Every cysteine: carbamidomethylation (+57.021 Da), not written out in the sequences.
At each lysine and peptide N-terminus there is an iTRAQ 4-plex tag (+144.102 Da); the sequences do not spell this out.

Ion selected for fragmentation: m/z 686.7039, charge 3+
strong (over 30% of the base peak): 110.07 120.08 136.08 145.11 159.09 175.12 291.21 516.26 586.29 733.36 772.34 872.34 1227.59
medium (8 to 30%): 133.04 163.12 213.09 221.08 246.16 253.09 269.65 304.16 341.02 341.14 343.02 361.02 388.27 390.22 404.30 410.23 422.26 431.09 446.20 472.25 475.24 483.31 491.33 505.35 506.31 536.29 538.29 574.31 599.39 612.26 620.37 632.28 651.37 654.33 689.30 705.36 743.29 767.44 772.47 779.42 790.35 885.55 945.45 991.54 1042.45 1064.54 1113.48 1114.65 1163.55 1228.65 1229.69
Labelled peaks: 110.07 = immonium H, 120.08 = immonium F, 145.11 = intact tag, 269.65 = b4++, 291.21 = y1, 390.22 = b6++, 404.30 = y2, 410.23 = b3, 505.35 = y3, 516.26 = b8++, 538.29 = b4, 620.37 = y4, 651.37 = b5, 767.44 = y5, 779.42 = b6
Top hit: AGHQLQHDLFFDTLK (secure, 99%)
Precursor error: -1.9 ppm
Protein's organism: Mus musculus
Neutral mass: 2057.090 Da

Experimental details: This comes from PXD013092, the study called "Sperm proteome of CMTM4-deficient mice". Organism of origin: Mus musculus. Sample conditions: material: sperm; itraq mix: Cmtm4 knockout and wild type. Proteins were digested with trypsin. Instrument: Q Exactive.